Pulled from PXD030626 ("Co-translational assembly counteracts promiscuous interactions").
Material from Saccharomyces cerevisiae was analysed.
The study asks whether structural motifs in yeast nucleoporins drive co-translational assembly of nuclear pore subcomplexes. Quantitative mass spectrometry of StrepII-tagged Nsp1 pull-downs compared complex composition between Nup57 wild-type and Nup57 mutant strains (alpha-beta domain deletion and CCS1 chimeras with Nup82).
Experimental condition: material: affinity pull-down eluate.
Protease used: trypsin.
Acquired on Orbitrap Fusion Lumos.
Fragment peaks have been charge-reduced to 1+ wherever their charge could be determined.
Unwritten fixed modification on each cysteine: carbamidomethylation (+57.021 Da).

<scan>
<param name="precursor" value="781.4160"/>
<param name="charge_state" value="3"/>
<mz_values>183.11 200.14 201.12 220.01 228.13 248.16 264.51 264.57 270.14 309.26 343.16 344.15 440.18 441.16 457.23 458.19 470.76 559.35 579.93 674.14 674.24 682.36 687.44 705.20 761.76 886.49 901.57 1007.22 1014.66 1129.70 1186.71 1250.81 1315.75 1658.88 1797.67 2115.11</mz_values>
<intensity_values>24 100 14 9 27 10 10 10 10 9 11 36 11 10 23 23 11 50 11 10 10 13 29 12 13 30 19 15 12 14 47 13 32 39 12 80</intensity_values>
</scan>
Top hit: NIDDILDDIEGDLTIKPTITK - 0.99
Modified residues: none | Calculated monoisotopic mass: 2341.2264 Da | Precursor mass error: -0.1 ppm | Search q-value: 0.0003
What each peak is:
- a2, 200.14
- b2, 228.13
- y2, 248.16
- b3, 343.16
- internal-IDD, 344.15
- b4-H2O, 440.18
- b4-NH3, 441.16
- internal-IDDI, 457.23
- b4, 458.19
- y5, 559.35
- y6, 687.44
- y16++, 886.49
- y8, 901.57
- y9, 1014.66
- y11, 1186.71
- y12, 1315.75
- y15, 1658.88
- y19, 2115.11